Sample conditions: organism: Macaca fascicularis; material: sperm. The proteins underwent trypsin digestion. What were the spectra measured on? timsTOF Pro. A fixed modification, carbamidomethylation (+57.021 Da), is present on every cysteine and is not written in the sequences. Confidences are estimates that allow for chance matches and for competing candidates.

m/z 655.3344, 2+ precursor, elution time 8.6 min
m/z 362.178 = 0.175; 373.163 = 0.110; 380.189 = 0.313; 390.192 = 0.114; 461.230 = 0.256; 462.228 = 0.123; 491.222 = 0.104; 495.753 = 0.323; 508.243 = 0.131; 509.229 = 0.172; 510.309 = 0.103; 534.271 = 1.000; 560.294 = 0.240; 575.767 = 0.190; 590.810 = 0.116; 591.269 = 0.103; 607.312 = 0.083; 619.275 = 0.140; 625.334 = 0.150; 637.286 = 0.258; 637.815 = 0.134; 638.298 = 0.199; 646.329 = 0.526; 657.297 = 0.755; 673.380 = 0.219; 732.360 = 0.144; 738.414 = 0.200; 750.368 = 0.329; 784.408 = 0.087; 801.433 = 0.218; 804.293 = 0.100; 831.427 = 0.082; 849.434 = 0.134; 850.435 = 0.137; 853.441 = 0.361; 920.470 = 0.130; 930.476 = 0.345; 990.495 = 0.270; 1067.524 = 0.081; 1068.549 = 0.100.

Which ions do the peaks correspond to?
{"390.192": "y3", "461.230": "y4", "560.294": "y5", "673.380": "y6", "801.433": "y7", "930.476": "y8", "1067.524": "y9", "534.271": "y9++", "590.810": "y10++", "380.189": "b3", "509.229": "b4", "637.286": "b5", "750.368": "b6", "849.434": "b7", "920.470": "b8", "373.163": "y3-NH3", "784.408": "y7-NH3", "362.178": "b3-H2O", "491.222": "b4-H2O", "619.275": "b5-H2O", "732.360": "b6-H2O", "831.427": "b7-H2O", "646.329": "precursor-H2O++", "508.243": "int LHEQ", "850.435": "b7 M+1"}

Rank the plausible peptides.
ELHEQLVAQDK - 99%

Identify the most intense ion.
mz=534.271; ion=y9++; description=the last 9 residues (HEQLVAQDK), charge 2+

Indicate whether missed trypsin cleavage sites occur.
No missed cleavages.

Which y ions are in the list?
y3, y4, y5, y6, y7, y8, y9 and y10.